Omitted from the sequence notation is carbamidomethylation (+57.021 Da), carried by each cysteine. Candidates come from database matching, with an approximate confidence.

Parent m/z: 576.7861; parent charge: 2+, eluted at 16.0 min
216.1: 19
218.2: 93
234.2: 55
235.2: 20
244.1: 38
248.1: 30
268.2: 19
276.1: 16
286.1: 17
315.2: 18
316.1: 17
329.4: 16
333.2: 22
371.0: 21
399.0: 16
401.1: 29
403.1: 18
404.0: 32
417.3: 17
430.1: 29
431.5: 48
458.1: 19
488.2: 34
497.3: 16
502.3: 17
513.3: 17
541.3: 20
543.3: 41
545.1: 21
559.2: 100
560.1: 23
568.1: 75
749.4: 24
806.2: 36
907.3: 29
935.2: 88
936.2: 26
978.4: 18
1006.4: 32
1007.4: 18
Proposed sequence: RYESVNGEAK
How sure: fairly confident
PTMs: none; Molecular formula: C48H77N15O18; Precursor mass error: +0.5 ppm; Intensity explained: 37%; Bond coverage: 5 of 9; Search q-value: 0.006; Order not shown by the fragments: R1-Y2, E3-N6
Interpreted peaks: 218.2: y2, 404.0: y4, 417.3: y8^2, 568.1: precursor-H2O^2, 749.4: b6, 806.2: b7, 935.2: b8, 936.2: b8 iso1, 978.4: y9-H2O or a9, 1006.4: b9, 1007.4: b9 iso1

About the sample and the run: The sample is from Bacillus subtilis subsp. subtilis NCIB 3610 = ATCC 6051 = DSM 10. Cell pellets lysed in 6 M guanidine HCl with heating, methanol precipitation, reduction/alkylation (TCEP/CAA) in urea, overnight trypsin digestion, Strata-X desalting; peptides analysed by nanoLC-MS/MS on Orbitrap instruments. Enzyme: trypsin. Ions fragmented via HCD. Fragment masses are of low resolution, good to about 0.5 m/z.